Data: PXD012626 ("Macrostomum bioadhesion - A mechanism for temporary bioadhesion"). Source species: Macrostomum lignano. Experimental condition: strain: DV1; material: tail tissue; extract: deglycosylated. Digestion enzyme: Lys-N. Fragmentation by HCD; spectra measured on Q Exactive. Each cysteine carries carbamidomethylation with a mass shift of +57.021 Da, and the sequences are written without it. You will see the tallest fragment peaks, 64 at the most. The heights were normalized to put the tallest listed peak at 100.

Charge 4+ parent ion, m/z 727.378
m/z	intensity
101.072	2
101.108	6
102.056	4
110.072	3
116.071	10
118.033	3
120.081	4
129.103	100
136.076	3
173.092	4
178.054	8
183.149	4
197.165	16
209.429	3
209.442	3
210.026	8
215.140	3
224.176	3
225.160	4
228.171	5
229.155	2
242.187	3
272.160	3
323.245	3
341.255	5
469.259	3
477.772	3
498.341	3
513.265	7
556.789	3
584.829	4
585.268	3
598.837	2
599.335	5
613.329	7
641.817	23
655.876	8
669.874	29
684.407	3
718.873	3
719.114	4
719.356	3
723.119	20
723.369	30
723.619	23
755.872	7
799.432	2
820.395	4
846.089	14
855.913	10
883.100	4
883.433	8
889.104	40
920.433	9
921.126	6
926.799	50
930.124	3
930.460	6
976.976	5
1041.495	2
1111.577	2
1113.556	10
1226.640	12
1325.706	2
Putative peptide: KLEARVQELEAELDQEQRRHQETA (0.99)
Mods: none
Observed mass: 2905.483 Da
Marked peaks: Q immonium 101.072 | a1 101.108 | E immonium 102.056 | H immonium 110.072 | y2-H2O 173.092 | b2-H2O 224.176 | b2-NH3 225.160 | b2 242.187 | b8-NH3++ 469.259 | b8++ 477.772 | y8++ 513.265 | y5 585.268 | b10++ 598.837 | y10++ 641.817 | prec-NH3++++ 723.119 | prec-NH3++++ isotope 723.369 | prec-NH3++++ 2nd isotope 723.619 | y12++ 755.872 | y13++ 820.395 | y21+++ 846.089 | y14++ 855.913 | y22+++ 889.104 | y15++ 920.433 | y23+++ 926.799 | y16++ 976.976 | y17++ 1041.495